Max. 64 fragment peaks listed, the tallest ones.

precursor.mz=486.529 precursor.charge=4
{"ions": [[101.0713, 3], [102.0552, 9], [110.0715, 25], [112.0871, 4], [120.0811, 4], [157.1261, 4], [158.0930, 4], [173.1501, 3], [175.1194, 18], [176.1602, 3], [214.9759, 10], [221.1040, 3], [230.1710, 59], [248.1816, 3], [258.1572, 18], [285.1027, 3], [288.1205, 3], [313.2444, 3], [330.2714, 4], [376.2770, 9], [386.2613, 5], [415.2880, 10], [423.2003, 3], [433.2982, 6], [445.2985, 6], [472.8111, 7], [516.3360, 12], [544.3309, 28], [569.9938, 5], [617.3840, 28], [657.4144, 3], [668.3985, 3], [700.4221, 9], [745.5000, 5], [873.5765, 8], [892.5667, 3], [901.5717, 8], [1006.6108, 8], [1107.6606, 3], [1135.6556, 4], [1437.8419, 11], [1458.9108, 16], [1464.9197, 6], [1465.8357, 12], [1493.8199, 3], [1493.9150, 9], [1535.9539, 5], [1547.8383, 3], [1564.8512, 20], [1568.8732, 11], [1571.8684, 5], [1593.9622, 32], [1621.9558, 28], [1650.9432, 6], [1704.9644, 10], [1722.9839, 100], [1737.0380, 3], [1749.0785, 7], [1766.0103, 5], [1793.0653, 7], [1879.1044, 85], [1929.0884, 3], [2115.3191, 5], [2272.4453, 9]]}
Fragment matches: {"175.1194": "y1 +R", "745.5000": "b3 +(tmt)-SAK(tmt)", "892.5667": "b4 +F", "1006.6108": "b5 +N", "1135.6556": "b6 +E", "1621.9558": "b8 +K(tmt)E", "158.0930": "y1-NH3", "258.1572": "y2-CH4SO", "1107.6606": "a6", "1593.9622": "a8", "102.0552": "Imm-E", "112.0871": "Imm-R-NH3", "120.0811": "Imm-F", "230.1710": "tag ion"}
Putative peptide: (tmt)-SAK(tmt)FNEK(tmt)EM(ox)R 0.90
Modifications: a TMT 6/10/11-plex tag on the N-terminus, a TMT 6/10/11-plex tag on K3, a TMT 6/10/11-plex tag on K7 and oxidation on M9; Elemental formula: C76[13C]12H146N19[15N]3O24S; Backbone bonds with an ion: 6 of 9; From protein: 1-acyl-sn-glycerol-3-phosphate acyltransferase epsilon (AGPAT5, Q9NUQ2); Position in protein: 144-153; Observed mass: 1942.087 Da

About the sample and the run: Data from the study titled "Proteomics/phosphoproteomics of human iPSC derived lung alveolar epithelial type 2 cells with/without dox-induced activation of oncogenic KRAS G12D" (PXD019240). The sample derives from Homo sapiens. The sample was digested using trypsin. Acquisition was done on Q Exactive HF-X. The peak lists were processed by MaxQuant, which moves fragments of known charge to their 1+ m/z.